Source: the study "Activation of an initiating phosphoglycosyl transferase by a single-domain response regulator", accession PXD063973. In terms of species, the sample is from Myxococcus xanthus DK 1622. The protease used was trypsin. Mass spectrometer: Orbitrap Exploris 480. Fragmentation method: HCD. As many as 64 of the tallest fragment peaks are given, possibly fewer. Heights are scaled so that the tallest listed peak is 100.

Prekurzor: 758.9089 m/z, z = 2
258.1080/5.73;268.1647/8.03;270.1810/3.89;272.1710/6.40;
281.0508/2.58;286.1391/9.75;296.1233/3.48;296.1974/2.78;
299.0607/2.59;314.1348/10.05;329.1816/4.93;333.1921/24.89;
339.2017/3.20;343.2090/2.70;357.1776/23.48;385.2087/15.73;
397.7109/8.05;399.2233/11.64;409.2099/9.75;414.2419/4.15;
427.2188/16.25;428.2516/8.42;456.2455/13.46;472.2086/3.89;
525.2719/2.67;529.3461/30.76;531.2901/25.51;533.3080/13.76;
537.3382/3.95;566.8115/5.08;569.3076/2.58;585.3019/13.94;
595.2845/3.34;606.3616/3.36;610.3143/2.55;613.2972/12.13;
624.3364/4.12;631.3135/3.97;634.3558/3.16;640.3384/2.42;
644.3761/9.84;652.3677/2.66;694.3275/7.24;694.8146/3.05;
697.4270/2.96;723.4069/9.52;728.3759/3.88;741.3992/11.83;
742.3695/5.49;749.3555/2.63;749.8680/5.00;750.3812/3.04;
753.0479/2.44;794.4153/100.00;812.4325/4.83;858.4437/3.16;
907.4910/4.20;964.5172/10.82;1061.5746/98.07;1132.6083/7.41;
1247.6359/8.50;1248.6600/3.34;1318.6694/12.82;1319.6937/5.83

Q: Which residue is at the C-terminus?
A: R (arginine).

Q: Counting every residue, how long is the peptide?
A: The peptide has 16 residues.

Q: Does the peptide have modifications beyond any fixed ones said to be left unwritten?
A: No, there is none to report.

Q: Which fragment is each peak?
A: int. ADA (258.1080) | int. PGL (268.1647) | b3+ (270.1810) | y2+ (272.1710) | int. VAD (286.1391) | int. APGL (339.2017) | y3+ (343.2090) | int. VADA (357.1776) | b4+ (385.2087) | y8++ (397.7109) | y4+ (414.2419) | a5+ (428.2516) | b5+ (456.2455) | y5-H2O+ (525.2719) | y11++ (531.2901) | y12++ (566.8115) | b7+ (610.3143) | y6+ (640.3384) | b8+ (723.4069) | y8+ (794.4153) | y9+ (907.4910) | y10+ (964.5172) | y11+ (1061.5746) | y12+ (1132.6083) | y13+ (1247.6359) | y14+ (1318.6694)

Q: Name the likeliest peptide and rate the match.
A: VVADAPGLPGPEAAPR
Certainty: 0.99

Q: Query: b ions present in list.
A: b3, b4, b5, b7 and b8.

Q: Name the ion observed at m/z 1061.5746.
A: The signal at m/z 1061.5746 is annotated y11+: the last 11 residues (PGLPGPEAAPR), charge 1+.

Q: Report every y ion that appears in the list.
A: y2, y3, y4, y6, y8, y9, y10, y11, y12, y13 and y14.